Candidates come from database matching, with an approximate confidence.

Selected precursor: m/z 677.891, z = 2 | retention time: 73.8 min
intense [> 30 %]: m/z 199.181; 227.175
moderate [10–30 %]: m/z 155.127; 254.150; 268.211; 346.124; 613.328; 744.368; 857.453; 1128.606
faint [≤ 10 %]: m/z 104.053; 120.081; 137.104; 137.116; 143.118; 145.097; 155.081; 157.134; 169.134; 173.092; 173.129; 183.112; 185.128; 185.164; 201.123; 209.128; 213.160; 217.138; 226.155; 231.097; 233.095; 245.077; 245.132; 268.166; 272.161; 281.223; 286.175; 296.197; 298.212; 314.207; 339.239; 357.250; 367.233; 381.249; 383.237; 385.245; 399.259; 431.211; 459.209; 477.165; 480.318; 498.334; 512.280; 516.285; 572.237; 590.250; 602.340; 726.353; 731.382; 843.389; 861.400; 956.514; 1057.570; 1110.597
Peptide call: IIATVLMTEDIK(+8), probability 99%
Modifications: a heavy SILAC label on K12
Calculated mass: 1353.7669 Da
Intensity explained: 89%
Backbone bonds with an ion: 10 of 11
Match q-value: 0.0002
Organism: Homo sapiens
Residues the ladder does not order: none
Identified fragments: 104.053 -> imm. M, 137.116 -> y1-H2O, 145.097 -> int. AT-CO, 155.081 -> int. AT-H2O, 155.127 -> y1, 157.134 -> int. IA-CO, 173.092 -> int. AT, 173.129 -> int. TV-CO, 183.112 -> int. TV-H2O, 185.128 -> int. IA, 185.164 -> int. VL-CO, 199.181 -> a2, 201.123 -> int. TV, 213.160 -> int. VL, 217.138 -> int. LM-CO, 227.175 -> b2, 231.097 -> int. TE, 233.095 -> int. MT, 245.077 -> int. ED, 245.132 -> int. LM, 254.150 -> int. ATV-H2O, 268.166 -> int. IAT-H2O, 268.211 -> y2, 272.161 -> int. ATV, 286.175 -> int. IAT, 296.197 -> int. TVL-H2O, 298.212 -> b3, 314.207 -> int. TVL, 346.124 -> int. TED, 381.249 -> b4-H2O, 383.237 -> y3, 385.245 -> int. IATV, 399.259 -> b4, 459.209 -> int. TEDI, 477.165 -> int. MTED, 480.318 -> b5-H2O, 512.280 -> y4, 613.328 -> y5, 726.353 -> y6-H2O, 744.368 -> y6, 857.453 -> y7, 956.514 -> y8, 1057.570 -> y9, 1110.597 -> y10-H2O, 1128.606 -> y10

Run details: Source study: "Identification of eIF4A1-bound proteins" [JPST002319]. Taxon: Homo sapiens. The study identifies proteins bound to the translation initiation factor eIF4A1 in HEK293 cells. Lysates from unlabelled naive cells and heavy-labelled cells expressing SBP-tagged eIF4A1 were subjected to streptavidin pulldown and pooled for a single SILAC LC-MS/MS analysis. SILAC labelling (light naive, heavy SBP-eIF4A1); streptavidin pulldown from lysates; pulldowns pooled; LC-MS/MS on Q Exactive. Sample conditions: strain: HEK293; material: cells; extract: streptavidin pulldown; silac mix: light naive cells vs heavy SBP-tagged eIF4A1-expressing cells. The proteins underwent trypsin digestion. What were the spectra measured on? Q Exactive.